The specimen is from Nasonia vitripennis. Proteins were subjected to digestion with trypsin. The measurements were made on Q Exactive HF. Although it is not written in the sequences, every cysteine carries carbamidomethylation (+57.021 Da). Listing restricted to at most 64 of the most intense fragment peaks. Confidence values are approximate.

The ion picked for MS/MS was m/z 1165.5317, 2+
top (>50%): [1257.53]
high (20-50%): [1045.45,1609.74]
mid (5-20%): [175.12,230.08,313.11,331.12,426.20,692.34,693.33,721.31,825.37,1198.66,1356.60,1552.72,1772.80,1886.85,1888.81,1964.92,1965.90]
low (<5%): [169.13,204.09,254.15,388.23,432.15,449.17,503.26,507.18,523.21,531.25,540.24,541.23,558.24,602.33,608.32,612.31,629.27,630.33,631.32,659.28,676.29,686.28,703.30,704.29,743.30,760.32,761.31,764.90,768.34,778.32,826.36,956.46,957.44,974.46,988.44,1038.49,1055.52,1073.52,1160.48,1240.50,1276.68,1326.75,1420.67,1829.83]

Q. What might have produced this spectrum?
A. NDTIGGYGPVVPDGYGCGYNVR (firm)

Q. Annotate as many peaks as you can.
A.
| m/z | ion |
|---|---|
| 175.12 | y1 |
| 388.23 | y3 |
| 768.34 | y6 |
| 825.37 | y7 |
| 1045.45 | y9 |
| 1160.48 | y10 |
| 1257.53 | y11 |
| 629.27 | y11++ |
| 1356.60 | y12 |
| 1552.72 | y14 |
| 1609.74 | y15 |
| 1772.80 | y16 |
| 1829.83 | y17 |
| 1886.85 | y18 |
| 230.08 | b2 |
| 331.12 | b3 |
| 558.24 | b6 |
| 721.31 | b7 |
| 974.46 | b10 |
| 1073.52 | b11 |
| 1240.50 | y11-NH3 |
| 313.11 | b3-H2O |
| 426.20 | b4-H2O |
| 540.24 | b6-H2O |
| 541.23 | b6-NH3 |
| 703.30 | b7-H2O |
| 704.29 | b7-NH3 |
| 760.32 | b8-H2O |
| 761.31 | b8-NH3 |
| 1055.52 | b11-H2O |
| 254.15 | internal GPV |

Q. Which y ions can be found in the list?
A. y1, y3, y6, y7, y9, y10, y11, y12, y14, y15, y16, y17 and y18.